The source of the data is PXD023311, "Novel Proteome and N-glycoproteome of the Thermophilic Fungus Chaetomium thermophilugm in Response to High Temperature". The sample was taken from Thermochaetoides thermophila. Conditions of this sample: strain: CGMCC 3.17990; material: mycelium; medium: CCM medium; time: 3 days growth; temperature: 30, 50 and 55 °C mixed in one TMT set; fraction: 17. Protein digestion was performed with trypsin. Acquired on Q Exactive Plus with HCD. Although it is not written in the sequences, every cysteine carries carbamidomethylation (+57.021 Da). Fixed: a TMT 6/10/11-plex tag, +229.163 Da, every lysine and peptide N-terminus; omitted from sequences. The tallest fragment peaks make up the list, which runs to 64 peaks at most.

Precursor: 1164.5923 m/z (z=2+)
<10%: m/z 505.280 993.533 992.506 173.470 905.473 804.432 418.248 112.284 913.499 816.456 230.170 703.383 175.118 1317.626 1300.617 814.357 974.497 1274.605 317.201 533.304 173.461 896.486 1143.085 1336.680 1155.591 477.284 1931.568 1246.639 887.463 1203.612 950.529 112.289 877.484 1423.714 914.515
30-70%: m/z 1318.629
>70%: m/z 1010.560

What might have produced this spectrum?
- STSPTTTSPNDPPPSVGSTLR 99%

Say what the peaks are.
175.118 y(1), 533.304 y(5), 816.456 y(8), 913.499 y(9), 1010.560 y(10), 1336.680 y(13), 1423.714 y(14), 317.201 b(1), 418.248 b(2), 505.280 b(3), 703.383 b(5), 804.432 b(6), 905.473 b(7), 992.506 b(8), 1203.612 b(10), 1318.629 b(11), 896.486 y(9)-NH3, 993.533 y(10)-NH3, 887.463 b(7)-H2O, 974.497 b(8)-H2O, 1300.617 b(11)-H2O, 477.284 a(3), 877.484 a(7), 1155.591 prec-H2O²⁺, 230.170 tag ion